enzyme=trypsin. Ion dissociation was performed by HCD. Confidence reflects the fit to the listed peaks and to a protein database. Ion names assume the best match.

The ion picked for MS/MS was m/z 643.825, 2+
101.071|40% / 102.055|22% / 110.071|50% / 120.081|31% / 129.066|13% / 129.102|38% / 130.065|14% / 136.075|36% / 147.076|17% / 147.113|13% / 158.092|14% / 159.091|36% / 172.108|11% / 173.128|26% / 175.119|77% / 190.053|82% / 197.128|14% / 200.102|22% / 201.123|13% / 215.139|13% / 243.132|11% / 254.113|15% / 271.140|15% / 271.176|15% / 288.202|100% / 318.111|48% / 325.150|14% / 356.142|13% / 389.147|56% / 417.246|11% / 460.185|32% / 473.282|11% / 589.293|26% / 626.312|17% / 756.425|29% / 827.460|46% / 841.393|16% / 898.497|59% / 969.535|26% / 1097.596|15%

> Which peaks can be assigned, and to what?
175.119 y1 +R
288.202 y2 +I
417.246 y3 +E
756.425 y6 +LPE
827.460 y7 +A
898.497 y8 +A
969.535 y9 +A
1097.596 y10 +Q
190.053 b1 +[+42.0106]-M[+15.9949]
318.111 b2 +Q
389.147 b3 +A
460.185 b4 +A
158.092 y1-17
271.176 y2-17
626.312 y5-17
254.113 b2-64
325.150 b3-64
172.108 int QA-28
200.102 int QA
215.139 int EI-28
243.132 int EI
271.140 int QAA
356.142 int PEE
101.071 imm Q
102.055 imm E

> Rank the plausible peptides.
[+42.0106]-M[+15.9949]QAAALPEEIR
Conf.: very high, 99%

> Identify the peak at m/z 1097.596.
m/z 1097.596 corresponds to y10, i.e. the last 10 residues (QAAALPEEIR), charge 1+.

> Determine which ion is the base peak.
What appears at m/z 288.202 is y2, namely the last 2 residues (IR), charge 1+.